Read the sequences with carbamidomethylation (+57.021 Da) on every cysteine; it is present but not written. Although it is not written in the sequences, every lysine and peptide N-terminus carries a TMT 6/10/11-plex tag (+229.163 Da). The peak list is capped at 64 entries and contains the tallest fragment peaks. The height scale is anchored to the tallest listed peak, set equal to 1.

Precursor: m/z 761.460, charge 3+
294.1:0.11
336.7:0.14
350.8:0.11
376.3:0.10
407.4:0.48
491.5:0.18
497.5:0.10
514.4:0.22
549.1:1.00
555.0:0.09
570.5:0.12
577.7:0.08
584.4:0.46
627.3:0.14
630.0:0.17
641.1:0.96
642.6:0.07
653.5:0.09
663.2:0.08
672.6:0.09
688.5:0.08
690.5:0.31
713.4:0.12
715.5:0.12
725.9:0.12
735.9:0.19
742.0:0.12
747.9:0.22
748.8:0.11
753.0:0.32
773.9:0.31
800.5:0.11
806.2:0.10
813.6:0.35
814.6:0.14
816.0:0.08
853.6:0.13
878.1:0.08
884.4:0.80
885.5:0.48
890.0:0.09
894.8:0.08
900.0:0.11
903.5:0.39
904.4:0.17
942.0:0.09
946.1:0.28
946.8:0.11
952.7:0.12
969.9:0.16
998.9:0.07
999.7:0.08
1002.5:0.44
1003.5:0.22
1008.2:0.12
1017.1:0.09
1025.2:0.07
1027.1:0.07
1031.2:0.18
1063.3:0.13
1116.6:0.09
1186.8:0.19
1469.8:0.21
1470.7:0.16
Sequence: KLLPADALVNCDLLLR
Confidence: 0.99
Modifications: only the fixed ones; Bonds covered: 10 of 15; From protein: TBC1 domain family member 4 (TBC1D4, O60343); Taxon: Homo sapiens; Precursor neutral mass: 2281.358 Da
Assigned peaks: 514.4: y4; 903.5: y7; 1002.5: y8; 1469.8: y13; 735.9: y13++; 350.8: b2++; 813.6: b3; 407.4: b3++; 491.5: b5++; 549.1: b6++; 584.4: b7++; 641.1: b8++; 690.5: b9++; 747.9: b10++; 942.0: b13++; 672.6: a2; 814.6: b3 iso1; 904.4: y7 iso1; 1003.5: y8 iso1; 1470.7: y13 iso1

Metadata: Sample from Homo sapiens. Sample conditions: fraction: 5. Proteins were subjected to digestion with trypsin. Setup: Orbitrap Fusion Lumos, CID. MS2 resolution: low (0.5 m/z tolerance).